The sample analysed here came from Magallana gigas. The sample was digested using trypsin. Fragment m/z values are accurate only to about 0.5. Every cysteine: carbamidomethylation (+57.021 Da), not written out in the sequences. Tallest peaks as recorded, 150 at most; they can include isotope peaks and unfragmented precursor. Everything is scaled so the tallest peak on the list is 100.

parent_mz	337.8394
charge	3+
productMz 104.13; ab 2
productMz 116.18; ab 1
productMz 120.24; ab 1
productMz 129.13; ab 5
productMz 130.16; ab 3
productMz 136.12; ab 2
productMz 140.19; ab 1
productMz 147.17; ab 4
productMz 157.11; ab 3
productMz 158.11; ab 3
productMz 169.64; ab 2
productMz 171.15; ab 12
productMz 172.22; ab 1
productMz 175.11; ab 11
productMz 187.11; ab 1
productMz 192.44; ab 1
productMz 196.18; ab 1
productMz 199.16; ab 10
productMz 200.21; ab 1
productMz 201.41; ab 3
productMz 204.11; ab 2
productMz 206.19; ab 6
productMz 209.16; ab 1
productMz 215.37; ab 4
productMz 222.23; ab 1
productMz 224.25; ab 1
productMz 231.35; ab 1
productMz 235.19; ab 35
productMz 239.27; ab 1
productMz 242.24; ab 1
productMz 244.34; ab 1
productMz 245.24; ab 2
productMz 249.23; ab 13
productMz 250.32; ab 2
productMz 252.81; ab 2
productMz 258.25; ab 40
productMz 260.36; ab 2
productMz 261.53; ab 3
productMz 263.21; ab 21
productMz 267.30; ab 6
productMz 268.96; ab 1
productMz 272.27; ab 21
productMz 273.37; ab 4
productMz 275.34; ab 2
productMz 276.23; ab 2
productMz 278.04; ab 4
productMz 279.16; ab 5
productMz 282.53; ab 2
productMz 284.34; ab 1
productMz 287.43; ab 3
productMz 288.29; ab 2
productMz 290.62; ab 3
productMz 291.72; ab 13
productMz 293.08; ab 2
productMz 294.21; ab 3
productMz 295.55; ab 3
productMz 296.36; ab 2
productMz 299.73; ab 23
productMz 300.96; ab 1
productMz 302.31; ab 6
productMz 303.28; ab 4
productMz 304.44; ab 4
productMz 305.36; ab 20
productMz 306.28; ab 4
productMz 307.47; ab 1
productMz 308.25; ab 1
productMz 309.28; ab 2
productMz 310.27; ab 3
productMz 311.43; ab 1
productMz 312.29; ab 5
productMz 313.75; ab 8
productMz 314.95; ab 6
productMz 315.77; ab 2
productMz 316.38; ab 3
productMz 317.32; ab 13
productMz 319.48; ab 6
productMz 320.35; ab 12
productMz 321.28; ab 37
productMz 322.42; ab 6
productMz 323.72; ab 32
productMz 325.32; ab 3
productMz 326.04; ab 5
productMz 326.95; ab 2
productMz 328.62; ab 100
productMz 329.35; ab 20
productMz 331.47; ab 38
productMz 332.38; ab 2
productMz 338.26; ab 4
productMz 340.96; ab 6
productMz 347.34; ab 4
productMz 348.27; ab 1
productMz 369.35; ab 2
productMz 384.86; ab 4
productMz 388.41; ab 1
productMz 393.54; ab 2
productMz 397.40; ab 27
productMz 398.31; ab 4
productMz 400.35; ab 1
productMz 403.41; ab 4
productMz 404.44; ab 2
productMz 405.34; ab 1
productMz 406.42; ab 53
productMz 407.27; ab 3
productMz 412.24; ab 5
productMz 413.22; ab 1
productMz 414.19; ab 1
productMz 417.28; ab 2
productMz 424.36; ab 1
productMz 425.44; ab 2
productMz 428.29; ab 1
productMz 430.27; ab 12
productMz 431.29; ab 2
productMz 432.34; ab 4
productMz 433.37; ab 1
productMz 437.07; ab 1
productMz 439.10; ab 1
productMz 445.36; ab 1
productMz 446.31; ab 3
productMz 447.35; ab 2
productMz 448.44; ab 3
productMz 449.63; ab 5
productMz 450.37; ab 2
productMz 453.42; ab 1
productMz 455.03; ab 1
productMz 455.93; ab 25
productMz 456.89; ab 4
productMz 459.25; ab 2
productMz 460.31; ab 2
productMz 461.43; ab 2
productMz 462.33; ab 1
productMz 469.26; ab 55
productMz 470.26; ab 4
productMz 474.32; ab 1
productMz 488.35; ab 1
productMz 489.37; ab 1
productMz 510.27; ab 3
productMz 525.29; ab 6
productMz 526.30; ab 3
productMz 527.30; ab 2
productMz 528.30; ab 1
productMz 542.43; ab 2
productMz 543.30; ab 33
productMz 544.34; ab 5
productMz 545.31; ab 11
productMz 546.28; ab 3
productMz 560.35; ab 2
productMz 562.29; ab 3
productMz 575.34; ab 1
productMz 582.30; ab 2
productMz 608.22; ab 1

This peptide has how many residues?
It has 8 residues.

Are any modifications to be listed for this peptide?
None.

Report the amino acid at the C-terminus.
Arginine, written R.

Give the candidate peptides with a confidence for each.
DRGTLMYR - 0.99

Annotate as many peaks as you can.
- 104.13: imm. M
- 175.11: y1
- 235.19: y3^2
- 263.21: b5-H2O^2
- 272.27: b2 or b5^2
- 291.72: y4^2
- 299.73: y7^3
- 430.27: b4
- 431.29: b4 isotope
- 469.26: y3
- 470.26: y3 isotope
- 543.30: b5
- 544.34: b5 isotope

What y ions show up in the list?
y1, y3, y4 and y7.

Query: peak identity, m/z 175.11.
The peak at m/z 175.11 is y1: the last residue (R), charge 1+.

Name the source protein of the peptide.
PEST proteolytic signal-containing nuclear protein (CGI_10014314, K1QHH8), residues 621 to 628 (other genes whose proteins hold it: 1).